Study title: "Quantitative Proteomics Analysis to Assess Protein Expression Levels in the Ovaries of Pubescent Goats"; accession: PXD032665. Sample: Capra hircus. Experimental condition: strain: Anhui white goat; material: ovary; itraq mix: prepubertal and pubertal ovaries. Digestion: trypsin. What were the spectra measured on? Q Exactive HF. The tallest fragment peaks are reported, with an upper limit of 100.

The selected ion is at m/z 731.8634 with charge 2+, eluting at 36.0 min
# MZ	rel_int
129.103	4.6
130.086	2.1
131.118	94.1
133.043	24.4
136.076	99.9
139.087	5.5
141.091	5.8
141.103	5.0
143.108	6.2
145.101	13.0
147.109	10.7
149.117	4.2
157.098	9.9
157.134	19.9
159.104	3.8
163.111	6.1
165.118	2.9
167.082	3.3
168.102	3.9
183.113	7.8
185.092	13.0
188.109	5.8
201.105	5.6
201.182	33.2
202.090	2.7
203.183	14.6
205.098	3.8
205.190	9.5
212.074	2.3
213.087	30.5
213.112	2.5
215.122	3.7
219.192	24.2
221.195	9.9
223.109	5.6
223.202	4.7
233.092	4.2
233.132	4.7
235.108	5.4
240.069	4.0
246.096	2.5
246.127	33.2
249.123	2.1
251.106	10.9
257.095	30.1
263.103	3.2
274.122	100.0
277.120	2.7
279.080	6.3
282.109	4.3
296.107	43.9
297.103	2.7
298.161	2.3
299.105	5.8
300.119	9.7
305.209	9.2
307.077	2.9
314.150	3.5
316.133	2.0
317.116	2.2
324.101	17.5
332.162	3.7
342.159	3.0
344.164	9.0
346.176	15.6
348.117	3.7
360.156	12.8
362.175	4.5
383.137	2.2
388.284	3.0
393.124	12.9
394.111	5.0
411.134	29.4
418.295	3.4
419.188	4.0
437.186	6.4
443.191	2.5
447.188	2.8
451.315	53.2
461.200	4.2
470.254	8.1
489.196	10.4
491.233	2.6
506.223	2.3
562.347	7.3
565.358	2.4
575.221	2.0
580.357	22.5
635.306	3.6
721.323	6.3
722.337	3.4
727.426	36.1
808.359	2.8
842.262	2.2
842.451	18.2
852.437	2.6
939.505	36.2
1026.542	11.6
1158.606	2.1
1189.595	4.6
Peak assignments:
451.315,y1 +K[iTRAQ8plex]
580.357,y2 +E
727.426,y3 +F
842.451,y4 +D
939.505,y5 +P
470.254,y5++
1026.542,y6 +S
1189.595,y7 +Y
274.122,b2 +IC[Carbamidomethyl]
437.186,b3 +Y
562.347,y2-H2O
246.127,a2
282.109,int. SPD-H2O
300.119,int. SPD
360.156,int. PDF
393.124,int. C[Carbamidomethyl]YS-H2O
411.134,int. C[Carbamidomethyl]YS
447.188,int. SPDF
489.196,int. PDFE
133.043,C(cam) immonium
136.076,Y immonium
305.209,intact tag
Peptide: IC[Carbamidomethyl]YSPDFEK[iTRAQ8plex] 99%
PTMs: carbamidomethylation on C2 and an iTRAQ 8-plex tag on K9
Calculated mass: 1461.7117 Da
Precursor error: +0.4 ppm
Bonds covered: 7 of 8
Measured neutral mass: 1461.712 Da
Residues whose order the peaks leave open: I1-C2